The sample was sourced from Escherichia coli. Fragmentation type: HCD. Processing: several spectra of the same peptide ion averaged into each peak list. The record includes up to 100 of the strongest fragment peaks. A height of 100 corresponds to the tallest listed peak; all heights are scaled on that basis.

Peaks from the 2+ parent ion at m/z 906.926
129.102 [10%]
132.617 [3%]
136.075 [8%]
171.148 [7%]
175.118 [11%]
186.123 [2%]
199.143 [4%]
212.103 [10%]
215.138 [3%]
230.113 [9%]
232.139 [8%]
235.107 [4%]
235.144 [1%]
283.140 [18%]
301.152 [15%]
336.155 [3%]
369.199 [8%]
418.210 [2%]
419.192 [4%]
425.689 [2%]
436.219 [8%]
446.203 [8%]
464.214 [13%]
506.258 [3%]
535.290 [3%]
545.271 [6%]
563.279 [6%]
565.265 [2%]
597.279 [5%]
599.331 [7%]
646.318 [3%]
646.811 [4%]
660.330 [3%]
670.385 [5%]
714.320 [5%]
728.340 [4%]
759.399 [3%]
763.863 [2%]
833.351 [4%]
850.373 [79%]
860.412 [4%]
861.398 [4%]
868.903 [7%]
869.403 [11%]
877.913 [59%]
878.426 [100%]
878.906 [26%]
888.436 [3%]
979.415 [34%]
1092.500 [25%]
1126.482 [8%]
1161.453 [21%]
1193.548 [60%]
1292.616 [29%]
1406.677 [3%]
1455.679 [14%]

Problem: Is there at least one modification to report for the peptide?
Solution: Yep: carbamidomethylation on Y5 and carbamidomethylation on H13.

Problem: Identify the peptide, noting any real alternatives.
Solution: GATAY(+57.02)VTLEPCSH(+57.02)HGR (95%)

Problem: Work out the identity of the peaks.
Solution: 136.075 (Y immonium); 175.118 (y1); 212.103 (b3-H2O); 215.138 (int. TL); 230.113 (b3); 232.139 (y2); 283.140 (b4-H2O); 301.152 (b4); 369.199 (y3); 464.214 (int. ATAY(+57.02)); 545.271 (y4-H2O); 563.279 (y4); 597.279 (y10++); 646.811 (y11++); 833.351 (y7-NH3); 850.373 (y7); 869.403 (y15-H2O++); 979.415 (y8); 1092.500 (y9); 1193.548 (y10); 1292.616 (y11)

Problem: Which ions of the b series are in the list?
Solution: b3 and b4.

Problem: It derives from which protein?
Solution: Riboflavin biosynthesis protein RibD (ribD, P25539), residues 65 to 80.